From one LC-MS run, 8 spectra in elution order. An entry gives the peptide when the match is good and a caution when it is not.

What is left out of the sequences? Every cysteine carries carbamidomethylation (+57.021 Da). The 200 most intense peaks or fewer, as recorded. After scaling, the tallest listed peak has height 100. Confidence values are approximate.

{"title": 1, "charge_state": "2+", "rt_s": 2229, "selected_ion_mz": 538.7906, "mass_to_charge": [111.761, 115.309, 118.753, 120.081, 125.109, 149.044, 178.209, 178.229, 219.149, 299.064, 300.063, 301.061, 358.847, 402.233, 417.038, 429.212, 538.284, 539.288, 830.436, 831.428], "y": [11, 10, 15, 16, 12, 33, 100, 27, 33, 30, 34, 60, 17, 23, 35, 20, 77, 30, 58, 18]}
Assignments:
y4 402.233
y7 830.436
a2 219.149
DAK[+114.0429] internal 429.212
imm F 120.081
Match: VFDAK[+114.0429]PSAK, 85% or something unlisted, 15%

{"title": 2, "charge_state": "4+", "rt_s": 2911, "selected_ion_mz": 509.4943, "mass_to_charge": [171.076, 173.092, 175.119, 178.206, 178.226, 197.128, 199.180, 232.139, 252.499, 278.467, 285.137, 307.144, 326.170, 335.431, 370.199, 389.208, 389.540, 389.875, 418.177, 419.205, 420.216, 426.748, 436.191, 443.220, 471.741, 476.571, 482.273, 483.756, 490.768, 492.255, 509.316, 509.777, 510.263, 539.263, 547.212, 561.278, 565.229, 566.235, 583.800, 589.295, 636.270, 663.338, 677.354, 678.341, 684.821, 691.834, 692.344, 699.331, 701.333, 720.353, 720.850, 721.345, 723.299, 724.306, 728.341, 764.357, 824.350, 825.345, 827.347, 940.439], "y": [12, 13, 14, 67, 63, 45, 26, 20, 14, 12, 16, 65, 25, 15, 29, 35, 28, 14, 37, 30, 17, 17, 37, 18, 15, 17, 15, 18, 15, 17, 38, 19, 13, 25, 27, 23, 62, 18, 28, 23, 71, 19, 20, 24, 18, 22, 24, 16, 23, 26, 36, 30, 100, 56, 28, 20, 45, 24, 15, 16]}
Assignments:
y2 307.144
y3 436.191
y4 565.229
y5 636.270
y6 723.299
y7 824.350
y3-H2O 418.177
y4-H2O 547.212
b3-NH3 326.170
b11-NH3(2+) 691.834
y4 13C 566.235
y6 13C 724.306
Match: QLTDFHK[+114.0429]QVTSAEECK, 90%

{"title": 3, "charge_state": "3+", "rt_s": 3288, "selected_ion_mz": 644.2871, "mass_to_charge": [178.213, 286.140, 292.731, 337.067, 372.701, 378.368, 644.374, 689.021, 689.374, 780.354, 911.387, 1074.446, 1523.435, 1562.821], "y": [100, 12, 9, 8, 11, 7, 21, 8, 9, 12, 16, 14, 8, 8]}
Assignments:
y5 780.354
y6 911.387
y7 1074.446
b3 286.140
Match: ADVLSGENAYMCAK[+114.0429]CK, 85% or something unlisted, 15%

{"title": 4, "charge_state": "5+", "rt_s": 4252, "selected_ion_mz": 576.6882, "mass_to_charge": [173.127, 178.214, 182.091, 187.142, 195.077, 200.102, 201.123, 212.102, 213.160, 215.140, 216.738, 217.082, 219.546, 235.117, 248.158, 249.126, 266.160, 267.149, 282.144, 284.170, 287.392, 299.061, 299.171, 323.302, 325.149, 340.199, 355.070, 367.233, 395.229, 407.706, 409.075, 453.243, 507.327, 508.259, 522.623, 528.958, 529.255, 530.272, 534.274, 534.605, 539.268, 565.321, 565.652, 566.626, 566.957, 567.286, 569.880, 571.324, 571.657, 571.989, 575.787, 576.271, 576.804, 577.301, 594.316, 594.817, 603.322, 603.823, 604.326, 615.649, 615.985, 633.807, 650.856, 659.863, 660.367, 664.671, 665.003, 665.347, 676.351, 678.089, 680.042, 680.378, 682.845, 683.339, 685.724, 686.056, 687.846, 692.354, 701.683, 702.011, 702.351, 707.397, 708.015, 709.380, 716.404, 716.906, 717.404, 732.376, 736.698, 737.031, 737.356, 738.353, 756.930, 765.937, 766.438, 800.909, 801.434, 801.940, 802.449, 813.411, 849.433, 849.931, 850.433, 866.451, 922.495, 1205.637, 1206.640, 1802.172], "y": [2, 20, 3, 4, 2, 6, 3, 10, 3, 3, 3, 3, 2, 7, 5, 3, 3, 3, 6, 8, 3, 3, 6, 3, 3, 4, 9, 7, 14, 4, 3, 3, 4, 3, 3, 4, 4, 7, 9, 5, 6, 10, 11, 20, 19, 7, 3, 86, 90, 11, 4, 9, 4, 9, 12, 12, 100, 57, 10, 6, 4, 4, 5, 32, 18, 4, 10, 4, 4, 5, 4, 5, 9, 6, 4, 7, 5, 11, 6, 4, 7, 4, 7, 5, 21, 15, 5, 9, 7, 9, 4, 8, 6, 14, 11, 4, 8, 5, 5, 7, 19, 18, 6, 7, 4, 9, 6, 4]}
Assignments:
y2 248.158
y6 676.351
y7 813.411
y12(2+) 682.845
y13(2+) 732.376
y14(2+) 800.909
y14(3+) 534.274
y15(2+) 849.433
y15(3+) 566.626
y16(3+) 615.649
y17(3+) 664.671
y19(3+) 736.698
b2 212.102
b2-NH3 195.077
y14(3+) 13C 534.605
y15(3+) 13C 566.957
y16(3+) 13C 615.985
y19(3+) 13C 737.031
y15(2+) 13C 849.931
y15(2+) 13C2 850.433
Match: NPK[+114.0429]FASEFFPHVVDVTHHEDALTK, 90%

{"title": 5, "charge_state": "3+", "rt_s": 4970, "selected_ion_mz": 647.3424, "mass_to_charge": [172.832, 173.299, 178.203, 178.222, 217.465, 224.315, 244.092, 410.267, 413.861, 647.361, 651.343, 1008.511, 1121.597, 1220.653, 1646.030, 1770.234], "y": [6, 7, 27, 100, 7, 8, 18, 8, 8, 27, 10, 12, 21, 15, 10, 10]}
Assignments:
y5 651.343
y7 1008.511
y8 1121.597
y9 1220.653
b2 244.092
Match: DQTVYIVLDK[+114.0429]AEYLR, 90%

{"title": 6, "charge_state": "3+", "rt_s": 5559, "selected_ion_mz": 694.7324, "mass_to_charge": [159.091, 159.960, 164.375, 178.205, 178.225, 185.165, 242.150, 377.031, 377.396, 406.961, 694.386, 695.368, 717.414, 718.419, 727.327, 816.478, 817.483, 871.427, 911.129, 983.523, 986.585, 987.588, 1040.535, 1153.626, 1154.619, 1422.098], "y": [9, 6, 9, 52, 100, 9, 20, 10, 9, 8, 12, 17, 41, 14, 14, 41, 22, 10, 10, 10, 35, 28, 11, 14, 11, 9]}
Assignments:
y6 717.414
y7 816.478
y9 986.585
b2 242.150
b8 983.523
b10 1153.626
y6 13C 718.419
y7 13C 817.483
y9 13C 987.588
Match: LQAEK[+114.0429]ADLLGIVSELQLK, 90%

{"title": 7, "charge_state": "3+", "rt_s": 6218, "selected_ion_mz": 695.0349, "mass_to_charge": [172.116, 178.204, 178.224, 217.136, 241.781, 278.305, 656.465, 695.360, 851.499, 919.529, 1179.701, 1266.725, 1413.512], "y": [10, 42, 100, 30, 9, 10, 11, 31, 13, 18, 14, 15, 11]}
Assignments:
y6 919.529
y8 1179.701
y9 1266.725
a2 217.136
Match: MLEESNLSFLK[+114.0429]ELLFR, 60% or something unlisted, 40%

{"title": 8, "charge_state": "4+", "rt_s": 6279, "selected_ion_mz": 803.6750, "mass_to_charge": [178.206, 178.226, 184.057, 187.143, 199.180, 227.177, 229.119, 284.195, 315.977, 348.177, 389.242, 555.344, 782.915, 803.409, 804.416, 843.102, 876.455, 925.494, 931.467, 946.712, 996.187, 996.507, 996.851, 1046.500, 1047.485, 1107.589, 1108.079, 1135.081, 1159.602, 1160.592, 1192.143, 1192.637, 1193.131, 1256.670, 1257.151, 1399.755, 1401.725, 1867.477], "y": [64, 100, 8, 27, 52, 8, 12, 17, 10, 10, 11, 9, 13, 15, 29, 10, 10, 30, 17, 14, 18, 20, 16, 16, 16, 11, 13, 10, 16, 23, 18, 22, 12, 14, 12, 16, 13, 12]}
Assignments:
y3 389.242
y8 931.467
y9 1046.500
y10 1159.602
y11 1401.725
y20(2+) 1192.143
y21(2+) 1256.670
b2 227.177
b3 284.195
y5-H2O 555.344
a2 199.180
y20(2+) 13C 1192.637
y20(2+) 13C2 1193.131
Match: LLGMGDIEGLIDKVNELK[+114.0429]LDDNEALIEK, 85% or LLGMGDIEGLIDK[+114.0429]VNELKLDDNEALIEK, 5%
These differ only in where the modification sits.

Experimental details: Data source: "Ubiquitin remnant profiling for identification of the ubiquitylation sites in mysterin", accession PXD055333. The sample was taken from Homo sapiens. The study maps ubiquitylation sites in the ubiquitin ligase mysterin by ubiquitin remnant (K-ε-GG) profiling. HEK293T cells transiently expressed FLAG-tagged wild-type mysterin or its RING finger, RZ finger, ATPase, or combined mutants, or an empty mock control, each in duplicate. Sample details: strain: HEK293T; material: cells; genotype: mysterin RING finger mutant (H4014N) overexpression; extract: K-ε-GG ubiquitin remnant peptide enrichment. The digesting enzyme was trypsin. Instrument and fragmentation method: Orbitrap Fusion Lumos, HCD.